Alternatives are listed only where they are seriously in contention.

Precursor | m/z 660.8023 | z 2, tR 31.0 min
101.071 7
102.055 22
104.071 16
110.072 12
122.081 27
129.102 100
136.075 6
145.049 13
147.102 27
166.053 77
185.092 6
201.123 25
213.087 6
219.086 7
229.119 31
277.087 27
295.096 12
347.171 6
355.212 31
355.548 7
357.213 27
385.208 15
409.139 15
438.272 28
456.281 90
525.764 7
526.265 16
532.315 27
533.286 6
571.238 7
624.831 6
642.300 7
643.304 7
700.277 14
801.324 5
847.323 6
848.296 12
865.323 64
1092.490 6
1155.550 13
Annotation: 166.053 [y1 +M(ox)], 295.096 [y2 +E], 409.139 [y3 +N], 865.323 [y7], 1092.490 [y9 +KV], 229.119 [b2 +VE], 357.213 [b3 +K], 456.281 [b4 +V], 1155.550 [b10], 277.087 [y2-18], 801.324 [y7-64], 848.296 [y7-17], 438.272 [b4-18], 201.123 [a2], 571.238 [internal PTEEN], 700.277 [internal PTEENE], 102.055 [Imm-E]
Suggested sequence: VEKVPTEENEM(ox)
Conf.: 99%
Formula: C54H89N13O23S
Bond coverage: 6 of 10
Protein: Heat shock protein 105 kDa (HSPH1, Q92598)
Organism: Homo sapiens
Order taken from the database: V1-E2, P5-E8

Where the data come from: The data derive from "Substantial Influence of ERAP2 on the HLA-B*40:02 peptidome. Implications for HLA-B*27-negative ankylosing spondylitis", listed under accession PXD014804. Taxon: Homo sapiens. Experimental condition: strain: HMy2.C1R transfected with HLA-B*40:02; material: B lymphoblastoid cells; extract: HLA class I-bound peptides (W6/32 immunoaffinity, acid elution). Take into account that no protease digestion was applied to these peptides. Note that the data were acquired on Q Exactive with HCD fragmentation.